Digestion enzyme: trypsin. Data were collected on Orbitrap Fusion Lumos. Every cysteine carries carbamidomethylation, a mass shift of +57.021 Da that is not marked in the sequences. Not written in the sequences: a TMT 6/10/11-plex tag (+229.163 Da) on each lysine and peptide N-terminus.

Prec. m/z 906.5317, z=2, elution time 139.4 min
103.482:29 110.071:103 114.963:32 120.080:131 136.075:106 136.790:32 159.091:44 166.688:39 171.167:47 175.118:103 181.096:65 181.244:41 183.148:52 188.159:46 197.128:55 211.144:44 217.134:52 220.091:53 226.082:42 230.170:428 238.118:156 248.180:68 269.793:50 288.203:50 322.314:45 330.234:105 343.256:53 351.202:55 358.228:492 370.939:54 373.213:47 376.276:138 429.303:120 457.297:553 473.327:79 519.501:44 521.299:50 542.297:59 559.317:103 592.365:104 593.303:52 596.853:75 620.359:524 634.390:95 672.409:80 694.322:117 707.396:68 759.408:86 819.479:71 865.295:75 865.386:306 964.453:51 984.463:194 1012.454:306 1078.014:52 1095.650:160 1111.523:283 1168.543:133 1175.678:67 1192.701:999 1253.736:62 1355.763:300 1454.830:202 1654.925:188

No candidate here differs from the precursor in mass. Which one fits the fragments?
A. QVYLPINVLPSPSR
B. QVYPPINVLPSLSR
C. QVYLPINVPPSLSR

QVYPPINVLPSLSR (B). Matched b and y ion counts: 8 for A, 12 for B and 10 for C.

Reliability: 0.99
Peak identities:
  136.075 imm(Y)
  175.118 y1
  183.148 int(PI-CO)
  211.144 int(PI)
  230.170 tag ion
  330.234 a1
  358.228 b1
  429.303 a2
  457.297 b2
  521.299 int(PPINV)
  542.297 y5-NH3
  559.317 y5
  592.365 a3
  596.853 y11^2+
  620.359 b3
  634.390 int(PPINVL)
  672.409 y6
  1095.650 y10
  1175.678 y11-NH3
  1192.701 y11
  1253.736 b9
  1355.763 y12
  1454.830 y13